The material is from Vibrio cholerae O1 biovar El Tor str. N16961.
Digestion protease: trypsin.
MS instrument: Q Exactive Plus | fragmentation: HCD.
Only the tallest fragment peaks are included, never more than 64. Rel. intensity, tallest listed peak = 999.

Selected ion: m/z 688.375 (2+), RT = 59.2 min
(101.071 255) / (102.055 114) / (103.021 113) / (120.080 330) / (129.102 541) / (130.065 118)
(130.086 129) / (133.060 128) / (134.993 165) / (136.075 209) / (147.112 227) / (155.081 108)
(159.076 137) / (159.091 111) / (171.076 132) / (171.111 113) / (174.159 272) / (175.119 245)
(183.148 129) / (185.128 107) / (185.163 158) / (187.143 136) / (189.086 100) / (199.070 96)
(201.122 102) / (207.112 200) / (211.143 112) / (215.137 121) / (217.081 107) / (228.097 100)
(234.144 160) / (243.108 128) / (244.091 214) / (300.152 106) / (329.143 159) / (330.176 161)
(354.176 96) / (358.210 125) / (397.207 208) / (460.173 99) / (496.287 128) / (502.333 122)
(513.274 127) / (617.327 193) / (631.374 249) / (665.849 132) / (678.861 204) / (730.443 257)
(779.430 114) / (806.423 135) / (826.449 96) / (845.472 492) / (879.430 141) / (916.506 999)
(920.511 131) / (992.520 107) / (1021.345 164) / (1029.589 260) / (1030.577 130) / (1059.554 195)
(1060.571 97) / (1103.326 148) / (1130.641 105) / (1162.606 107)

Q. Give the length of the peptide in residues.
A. Length: 13 residues.

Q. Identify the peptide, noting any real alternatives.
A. ASSTLADVEIITR, probability 99%

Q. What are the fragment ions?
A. 916.506 y8 | 845.472 y7 | 1029.589 y9 | 730.443 y6 | 631.374 y5 | 175.119 y1 | 329.143 b4-H2O | 159.076 b2 | 502.333 y4 | 102.055 Imm-E | 300.152 internal LAD | 1130.641 y10 | 228.097 b3-H2O

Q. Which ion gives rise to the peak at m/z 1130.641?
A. Identity of m/z 1130.641: y10 - the last 10 residues (TLADVEIITR), charge 1+.